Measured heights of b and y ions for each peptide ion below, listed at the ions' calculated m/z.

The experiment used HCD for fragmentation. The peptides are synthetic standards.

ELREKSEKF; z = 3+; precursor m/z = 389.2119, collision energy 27
166.086	48	y1
255.632	6	y4^2
294.181	18	y2
319.679	7	y5^2
372.206	5	b6^2
384.200	2	y6^2
399.235	4	b3
423.224	7	y3
462.251	13	y7^2
500.775	100	b8^2
518.793	17	y8^2
528.278	7	b4
638.351	15	y5
656.373	8	b5
743.405	5	b6
872.447	15	b7

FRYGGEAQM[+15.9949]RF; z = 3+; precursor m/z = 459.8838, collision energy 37
166.086	35	y1
299.144	3	y4^2
304.177	21	b2
322.187	26	y2
467.240	6	b3
469.223	45	y3
524.262	15	b4
581.283	80	b5
597.281	28	y4
668.318	14	y5
710.326	100	b6
781.363	9	b7
909.421	2	b8

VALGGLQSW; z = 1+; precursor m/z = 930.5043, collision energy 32
171.113	38	b2
205.097	46	y1
284.197	14	b3
292.129	29	y2
341.218	49	b4
398.240	100	b5
420.188	37	y3
511.324	50	b6
533.272	6	y4
639.382	34	b7
647.315	8	y6
726.414	12	b8
760.399	19	y7
831.436	4	y8

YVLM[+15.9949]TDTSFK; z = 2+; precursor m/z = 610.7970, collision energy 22
147.113	2	y1
263.139	55	b2
294.181	2	y2
376.223	10	b3
381.213	2	y3
423.189	1	y7^2
479.731	83	y8^2
482.261	5	y4
523.258	6	b4
529.265	8	y9^2
597.288	5	y5
624.306	2	b5
698.336	18	y6
739.333	3	b6
845.371	29	y7
958.455	100	y8
1057.523	7	y9

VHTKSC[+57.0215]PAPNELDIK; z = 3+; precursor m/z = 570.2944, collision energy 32
147.113	23	y1
237.135	51	b2
260.197	45	y2
338.182	8	b3
357.174	8	b6^2
375.224	8	y3
405.700	7	b7^2
414.727	20	y7^2
441.219	21	b8^2
488.308	7	y4
498.772	4	y9^2
546.766	2	b10^2
553.309	2	b5
611.288	3	b11^2
667.830	1	b12^2
686.350	3	y12^2
713.340	9	b6
725.343	7	b13^2
731.393	10	y6
736.874	11	y13^2
805.404	3	y14^2
828.446	100	y7
881.430	9	b8
899.483	6	y8
996.536	11	y9
1156.567	1	y10
1243.599	3	y11

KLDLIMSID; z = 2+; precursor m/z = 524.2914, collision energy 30
134.045	55	y1
242.186	3	b2
247.129	41	y2
334.161	8	y3
357.213	7	b3
357.715	4	b6^2
401.231	7	b7^2
465.201	12	y4
470.297	18	b4
583.381	65	b5
714.422	43	b6
801.454	100	b7
914.538	13	b8

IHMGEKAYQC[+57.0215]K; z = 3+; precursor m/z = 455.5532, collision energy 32
147.113	17	y1
251.150	100	b2
299.636	5	y4^2
307.143	71	y2
335.155	5	y5^2
382.191	22	b3
384.197	5	b7^2
399.202	17	y6^2
435.202	25	y3
439.212	5	b4
463.724	3	y7^2
492.234	40	y8^2
557.755	94	y9^2
568.255	11	b5
598.265	62	y4
626.284	45	y10^2
669.302	58	y5
696.350	3	b6
797.397	12	y6
926.440	3	y7
983.461	22	y8
1114.502	6	y9